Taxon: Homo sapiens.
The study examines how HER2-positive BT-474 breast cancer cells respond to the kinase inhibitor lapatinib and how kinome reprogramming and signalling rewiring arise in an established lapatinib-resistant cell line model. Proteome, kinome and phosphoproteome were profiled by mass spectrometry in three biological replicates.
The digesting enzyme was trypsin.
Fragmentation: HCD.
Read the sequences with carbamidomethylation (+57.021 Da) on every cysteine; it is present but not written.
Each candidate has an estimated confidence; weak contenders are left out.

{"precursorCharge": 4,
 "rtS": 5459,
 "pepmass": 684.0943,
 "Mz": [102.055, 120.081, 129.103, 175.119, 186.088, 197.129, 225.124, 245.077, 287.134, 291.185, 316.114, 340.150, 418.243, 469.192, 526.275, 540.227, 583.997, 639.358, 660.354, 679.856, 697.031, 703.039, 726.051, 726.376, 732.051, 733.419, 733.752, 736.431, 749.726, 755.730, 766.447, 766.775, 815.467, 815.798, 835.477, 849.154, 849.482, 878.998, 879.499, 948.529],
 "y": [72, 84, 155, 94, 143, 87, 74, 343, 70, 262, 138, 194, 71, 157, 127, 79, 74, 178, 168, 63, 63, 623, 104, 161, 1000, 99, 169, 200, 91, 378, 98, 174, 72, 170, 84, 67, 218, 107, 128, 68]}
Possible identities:
1) [Gln->pyro-Glu]-QLDEASGANDEIVQLRSEVDHLRR: 0.90
Modified residues: cyclisation to pyroglutamate on the N-terminus
Elemental formula: C113H185N37O42
Explained intensity: 59%
Bonds covered: 9 of 23
Source protein: Citron Rho-interacting kinase (CIT, O14578)
Observed mass: 2732.348 Da
Residues the ladder does not order: Q1-L2, G7-A8, N9-D10, E11-D20, H21-R23
Labelled peaks:
175.12: y1
291.19: y4^2
584.00: y14^3
660.35: y16^3
703.04: y18^3
732.05: y19^3
755.73: y20^3
225.12: b2
340.15: b3
469.19: b4
540.23: b5
197.13: a2
186.09: internal-AN
245.08: internal-DE
287.13: internal-ASGA
316.11: internal-DEA
102.06: imm. E